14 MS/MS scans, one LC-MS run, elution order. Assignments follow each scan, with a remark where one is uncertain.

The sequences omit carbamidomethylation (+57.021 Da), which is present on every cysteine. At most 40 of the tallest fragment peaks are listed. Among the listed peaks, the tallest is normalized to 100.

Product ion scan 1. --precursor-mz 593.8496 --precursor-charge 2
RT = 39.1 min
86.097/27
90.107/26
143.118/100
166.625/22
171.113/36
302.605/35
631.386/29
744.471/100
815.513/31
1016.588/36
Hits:
1) GINSALQLSKR - fairly high, 90%
Fragment ions: imm(L/I) (86.097), a2 (143.118), b2 (171.113), y5 (631.386), y6 (744.471), y7 (815.513), y9 (1016.588)

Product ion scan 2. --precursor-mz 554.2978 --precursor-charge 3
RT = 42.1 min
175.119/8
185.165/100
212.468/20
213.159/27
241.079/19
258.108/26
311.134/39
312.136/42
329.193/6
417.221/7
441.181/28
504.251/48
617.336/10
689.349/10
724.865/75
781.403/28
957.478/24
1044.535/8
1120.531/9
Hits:
1) VLATRYPNELSGGQR - high, 99%
Fragment ions: y1 (175.119), a2 (185.165), b2 (213.159), internal ATR (329.193), y4 (417.221), y5 (504.251), y6 (617.336), y12++ (689.349), y13++ (724.865), y14++ (781.403), y9 (957.478), b9 (1044.535), y10 (1120.531)

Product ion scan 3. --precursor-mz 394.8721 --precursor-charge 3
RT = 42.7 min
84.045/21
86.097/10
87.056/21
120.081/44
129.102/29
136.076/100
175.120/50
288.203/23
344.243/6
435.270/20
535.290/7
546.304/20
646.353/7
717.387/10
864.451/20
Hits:
1) NGERYQFLR - fairly high, 90%
Fragment ions: imm(E-H2O) (84.045), imm(L/I) (86.097), a1 (87.056), imm(F) (120.081), imm(Y) (136.076), y1 (175.120), y2 (288.203), y3 (435.270), y4-NH3 (546.304)

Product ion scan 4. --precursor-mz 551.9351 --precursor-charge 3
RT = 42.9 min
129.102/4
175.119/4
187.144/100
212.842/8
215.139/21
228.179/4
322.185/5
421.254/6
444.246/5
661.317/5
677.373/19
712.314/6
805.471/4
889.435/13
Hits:
1) TLQDEM[Oxidation]DKGAQVFR - fairly high, 90%
Fragment ions: y1 (175.119), a2 (187.144), b2 (215.139), y2 (322.185), y3 (421.254), y6 (677.373), y7 (805.471)

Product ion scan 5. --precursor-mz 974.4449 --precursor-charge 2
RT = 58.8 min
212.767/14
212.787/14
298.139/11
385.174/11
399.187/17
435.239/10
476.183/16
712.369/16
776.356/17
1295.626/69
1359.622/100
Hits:
1) VTDCIPADQATPEDLM[Oxidation]R - fairly high, 90%
Fragment ions: b3-H2O (298.139), internal ATPE (399.187), y3 (435.239), b4 (476.183), y6 (776.356), y12-CH4SO (1295.626), y12 (1359.622)

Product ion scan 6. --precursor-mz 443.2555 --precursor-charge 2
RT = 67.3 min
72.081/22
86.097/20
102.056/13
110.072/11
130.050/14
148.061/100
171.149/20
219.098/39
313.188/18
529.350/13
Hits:
1) VVNIVAAAE - fairly high, 90%
Fragment ions: imm(V) (72.081), imm(L/I) (86.097), imm(E) (102.056), y1-H2O (130.050), y1 (148.061), a2 (171.149), y2 (219.098), b3 (313.188)

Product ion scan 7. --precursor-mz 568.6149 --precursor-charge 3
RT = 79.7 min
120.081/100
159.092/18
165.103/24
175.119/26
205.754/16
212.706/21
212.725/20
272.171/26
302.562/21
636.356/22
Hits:
1) FQVDSTGFWQVHPR - low, 60%
2) anything else - low, 40%
Fragment ions: imm(F) (120.081), imm(W) (159.092), y1 (175.119), y2 (272.171), y5 (636.356)

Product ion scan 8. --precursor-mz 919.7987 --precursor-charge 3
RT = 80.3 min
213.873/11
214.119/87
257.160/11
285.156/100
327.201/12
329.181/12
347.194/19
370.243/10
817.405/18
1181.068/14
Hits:
1) AAAAITNLDLPERASAM[Oxidation]LDDQQVAEK - low, 60%
2) anything else - low, 40%
Fragment ions: b3 (214.119), a4 (257.160), b4 (285.156), internal AAAI (327.201), y3-H2O (329.181), y3 (347.194), y7 (817.405)

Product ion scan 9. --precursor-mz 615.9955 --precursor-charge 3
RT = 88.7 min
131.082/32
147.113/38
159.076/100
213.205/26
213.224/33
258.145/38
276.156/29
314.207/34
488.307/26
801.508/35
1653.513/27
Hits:
1) TGEGNRPDAFSLLLVEK - fairly high, 90%
Fragment ions: a2 (131.082), y1 (147.113), b2 (159.076), y2-H2O (258.145), y2 (276.156), internal SLL (314.207), y4 (488.307), y7 (801.508)

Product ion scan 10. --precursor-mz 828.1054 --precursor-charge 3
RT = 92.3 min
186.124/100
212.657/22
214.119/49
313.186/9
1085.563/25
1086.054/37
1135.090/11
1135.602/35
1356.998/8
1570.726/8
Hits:
1) NVVGGLNLEEALTSRDNINGQLR - low, 60%
2) anything else - low, 40%
Fragment ions: a2 (186.124), b2 (214.119), b3 (313.186), y9 (1085.563), y21++ (1135.090)

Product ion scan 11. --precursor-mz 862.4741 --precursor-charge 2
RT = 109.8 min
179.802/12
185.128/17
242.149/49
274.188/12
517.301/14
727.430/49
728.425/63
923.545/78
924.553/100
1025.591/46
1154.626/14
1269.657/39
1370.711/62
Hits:
1) ALGLTDETPVPLGWVR - fairly high, 90%
Fragment ions: b2 (185.128), b3 (242.149), y2 (274.188), y6 (727.430), y8 (923.545)

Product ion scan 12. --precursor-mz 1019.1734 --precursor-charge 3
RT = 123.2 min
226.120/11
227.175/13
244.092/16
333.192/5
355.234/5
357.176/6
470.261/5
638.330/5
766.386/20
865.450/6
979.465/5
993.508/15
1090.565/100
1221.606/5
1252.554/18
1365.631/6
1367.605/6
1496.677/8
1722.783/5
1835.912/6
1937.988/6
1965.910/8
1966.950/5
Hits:
1) ILQDPNTTFRFDASDLMPGAVGAGTFWK - fairly high, 90%
Fragment ions: internal PGA (226.120), b2 (227.175), internal QD (244.092), y2 (333.192), b3 (355.234), internal LQD (357.176), b4 (470.261), y5 (638.330), y7 (766.386), y8 (865.450), y10 (993.508), y11 (1090.565), y12 (1221.606), b17 (1965.910)

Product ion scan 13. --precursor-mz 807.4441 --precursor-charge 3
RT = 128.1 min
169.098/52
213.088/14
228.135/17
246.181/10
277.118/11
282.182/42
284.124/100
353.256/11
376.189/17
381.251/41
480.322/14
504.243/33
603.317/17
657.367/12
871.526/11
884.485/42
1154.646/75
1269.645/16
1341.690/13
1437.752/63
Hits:
1) VQFEVPAIVPADPDANVADLLVK - fairly high, 90%
Fragment ions: internal PA (169.098), internal DP (213.088), b2 (228.135), y2 (246.181), internal FE (277.118), internal PAI (282.182), internal PAD (284.124), internal FEV (376.189), internal VPAI (381.251), b4 (504.243), b5 (603.317), y8 (871.526), b8 (884.485), y11 (1154.646), y12 (1269.645), y14 (1437.752)

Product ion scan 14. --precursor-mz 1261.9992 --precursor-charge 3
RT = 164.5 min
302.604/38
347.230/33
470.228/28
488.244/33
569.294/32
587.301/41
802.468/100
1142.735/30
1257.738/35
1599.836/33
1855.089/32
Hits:
1) TLASDVVNESGEVLASAGDDVGDVLIDKLVGLGVESIK - low, 60%
2) anything else - low, 40%
Fragment ions: y3 (347.230), b5-H2O (470.228), b5 (488.244), b6-H2O (569.294), b6 (587.301), y8 (802.468), y11 (1142.735), y12 (1257.738)

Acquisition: The sample under study is from Microbacterium sp. Shotgun proteomics of the bacterium Microbacterium sp. Viu2A exposed to 10 µM uranyl nitrate versus an unexposed control. Cells were sampled 30 min, 4 h and 24 h after exposure, and proteins were identified against a database derived from the strain's complete genome. Sample details: strain: Viu2A. The digestion used trypsin. Instrument: Q Exactive HF.